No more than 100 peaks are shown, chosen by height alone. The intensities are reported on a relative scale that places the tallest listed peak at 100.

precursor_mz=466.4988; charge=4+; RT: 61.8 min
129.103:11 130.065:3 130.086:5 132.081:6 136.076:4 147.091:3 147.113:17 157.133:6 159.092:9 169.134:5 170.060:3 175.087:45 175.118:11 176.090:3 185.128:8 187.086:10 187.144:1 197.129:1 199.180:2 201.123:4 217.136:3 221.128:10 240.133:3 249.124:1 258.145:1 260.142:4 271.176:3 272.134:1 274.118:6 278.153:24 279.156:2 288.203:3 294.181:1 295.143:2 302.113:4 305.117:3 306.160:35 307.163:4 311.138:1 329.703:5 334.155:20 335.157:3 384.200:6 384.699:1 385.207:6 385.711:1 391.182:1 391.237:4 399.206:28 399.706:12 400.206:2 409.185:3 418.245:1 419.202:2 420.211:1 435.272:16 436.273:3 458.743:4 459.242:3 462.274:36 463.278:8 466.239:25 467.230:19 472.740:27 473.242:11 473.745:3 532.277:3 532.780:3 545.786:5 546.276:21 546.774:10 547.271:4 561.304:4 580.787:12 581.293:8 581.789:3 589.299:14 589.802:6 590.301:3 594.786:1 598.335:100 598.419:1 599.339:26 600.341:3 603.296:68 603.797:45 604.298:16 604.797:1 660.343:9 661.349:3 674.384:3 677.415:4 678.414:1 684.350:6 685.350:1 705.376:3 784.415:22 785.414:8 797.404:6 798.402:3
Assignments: 147.113 = y1, 278.153 = y2, 391.237 = y3, 462.274 = y4, 329.703 = y6²⁺, 272.134 = b2, 419.202 = b3, 660.343 = b6, 797.404 = b7, 399.206 = b7²⁺, 472.740 = b8²⁺, 546.276 = b9²⁺, 603.296 = b10²⁺, 129.103 = y1-H2O, 130.086 = y1-NH3, 260.142 = y2-H2O, 594.786 = b10-NH3²⁺, 784.415 = b14-H2O²⁺, 409.185 = int FFN, 279.156 = y2+i, 399.706 = b7²⁺+i, 400.206 = b7²⁺+2i, 463.278 = y4+i, 473.242 = b8²⁺+i, 473.745 = b8²⁺+2i, 546.774 = b9²⁺+i, 547.271 = b9²⁺+2i, 603.797 = b10²⁺+i, 604.298 = b10²⁺+2i, 604.797 = b10²⁺+3i, 661.349 = b6+i, 798.402 = b7+i
Best hit: DRFAGLHFFNPVAIMK
Assignment confidence: confident, 99%
Error: -0.0 ppm; Backbone bonds with an ion: 11 of 15; Protein match: 3-hydroxyacyl-CoA dehydrogenase (PSYICH_LOCUS1880, A0A9P0CG67); Position in protein: 158-173; Taxon: Psylliodes chrysocephalus; Stretches of unproven order: D1-R2, A4-L6, P11-V12

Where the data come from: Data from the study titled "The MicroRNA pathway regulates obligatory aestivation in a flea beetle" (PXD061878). The sample was taken from Psylliodes chrysocephalus. Sample details: material: whole body, adult females (pool of 4). Protease used: trypsin. Acquisition: HCD on Q Exactive.